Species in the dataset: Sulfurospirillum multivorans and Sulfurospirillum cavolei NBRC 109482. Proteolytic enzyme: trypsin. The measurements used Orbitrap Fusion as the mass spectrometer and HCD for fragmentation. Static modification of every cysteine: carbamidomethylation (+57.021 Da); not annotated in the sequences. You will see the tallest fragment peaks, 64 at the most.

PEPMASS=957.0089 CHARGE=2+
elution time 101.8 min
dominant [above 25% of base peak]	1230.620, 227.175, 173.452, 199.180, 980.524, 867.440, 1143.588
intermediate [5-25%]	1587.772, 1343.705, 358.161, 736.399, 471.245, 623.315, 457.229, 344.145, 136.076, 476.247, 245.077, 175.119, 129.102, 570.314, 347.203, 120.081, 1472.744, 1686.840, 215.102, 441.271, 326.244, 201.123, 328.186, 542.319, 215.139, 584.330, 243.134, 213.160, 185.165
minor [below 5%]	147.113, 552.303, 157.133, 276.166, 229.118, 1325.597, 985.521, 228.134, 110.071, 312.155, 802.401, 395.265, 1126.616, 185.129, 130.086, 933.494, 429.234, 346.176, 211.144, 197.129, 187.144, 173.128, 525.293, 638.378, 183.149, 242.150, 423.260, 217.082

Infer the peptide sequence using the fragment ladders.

The 2+ precursor ion, m/z 957.0089, has neutral mass 1912.003 Da.

With water plus a proton (19.018) as the starting point, the y ladder from the C-terminus reads:
y1 175.119: +156.101 = R
y2 276.166: +101.047 = T
y3 347.203: +71.037 = A
y4 476.247: +129.044 = E
y5 623.315: +147.068 = F
y6 736.399: +113.084 = L/I
y7 867.440: +131.041 = M
y8 980.524: +113.084 = L/I
y9 1143.588: +163.064 = Y
y10 1230.620: +87.032 = S
y11 1343.705: +113.085 = L/I
y12 1472.744: +129.039 = E
y13 1587.772: +115.028 = D
y14 1686.840: +99.068 = V
From the final y ion to the whole peptide (MH+): 226.17 = tentatively L/I + L/I

b ions: N-terminus first, starting mass one proton (1.007):
b2 227.175: +226.168 = tentatively L/I + L/I
b3 326.244: +99.069 = V
b4 441.271: +115.027 = D
b5 570.314: +129.043 = E
b ion 933.494: +363.180 = an unread stretch

What the steps support is [226.168 Da]VDELSYLMLFEATR; they leave the rest open. Any L could be I.

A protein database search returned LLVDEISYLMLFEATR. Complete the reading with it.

LL accounts for the 226.168 gap (calc. 226.168).
Total: 1912.002 Da calculated, 1912.003 Da from the precursor.

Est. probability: 99%
Peak assignments: 175.119 = y1; 276.166 = y2; 347.203 = y3; 476.247 = y4; 623.315 = y5; 736.399 = y6; 867.440 = y7; 980.524 = y8; 1143.588 = y9; 1230.620 = y10; 1343.705 = y11; 1472.744 = y12; 1587.772 = y13; 1686.840 = y14; 227.175 = b2; 326.244 = b3; 441.271 = b4; 570.314 = b5; 933.494 = b8; 423.260 = b4-18; 552.303 = b5-18; 199.180 = a2; 542.319 = a5; 173.128 = internal IS-28; 185.165 = internal LV-28; 201.123 = internal IS; 213.160 = internal LV; 215.102 = internal VD; 215.139 = internal EI-28; 217.082 = internal DE-28; 243.134 = internal EI; 245.077 = internal DE; 328.186 = internal LVD; 344.145 = internal VDE; 358.161 = internal DEI; 457.229 = internal LVDE; 120.081 = imm(F); 136.076 = imm(Y)